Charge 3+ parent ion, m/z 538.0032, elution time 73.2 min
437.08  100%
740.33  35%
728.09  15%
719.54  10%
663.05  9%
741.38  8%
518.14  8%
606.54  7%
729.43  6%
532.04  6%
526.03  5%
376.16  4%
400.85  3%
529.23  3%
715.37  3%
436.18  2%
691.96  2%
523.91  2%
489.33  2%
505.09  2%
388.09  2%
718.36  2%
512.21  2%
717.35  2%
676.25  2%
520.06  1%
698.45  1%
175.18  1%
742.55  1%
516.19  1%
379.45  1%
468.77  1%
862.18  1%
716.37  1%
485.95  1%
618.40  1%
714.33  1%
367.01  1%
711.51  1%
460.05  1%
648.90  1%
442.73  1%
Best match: [TMT6plex]-GLK[TMT6plex]DPNQLIR
Match confidence: 99%
Formula: C66[13C]8H128N18[15N]2O19
Monoisotopic mass: 1610.9874 Da
Precursor mass error: +0.2 ppm
Share of listed intensity explained: 68%
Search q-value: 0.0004
Protein: AP-3 complex subunit beta-2 (AP3B2, Q13367)
Protein's organism: Homo sapiens
Observed mass: 1610.988 Da
Peak annotations: 529.23 y4, 740.33 y6, 437.08 b4^2, 663.05 b8^2, 719.54 b9^2, 729.43 a3, 532.04 prec-H2O^3, 741.38 y6+i

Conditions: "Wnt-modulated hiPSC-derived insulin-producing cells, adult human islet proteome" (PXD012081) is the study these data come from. Species sampled: Homo sapiens. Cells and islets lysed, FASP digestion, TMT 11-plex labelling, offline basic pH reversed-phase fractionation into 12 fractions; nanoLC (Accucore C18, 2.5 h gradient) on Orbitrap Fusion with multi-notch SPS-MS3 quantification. The sample: run type: fraction series; material: hiPSC-derived pancreatic endocrine cells and adult pancreatic islets (mixed in TMT pool); extract: basic pH reversed-phase peptide fraction. Cleaved with trypsin. Instrument: Orbitrap Fusion, CID. MS2 resolution: low (0.5 m/z tolerance).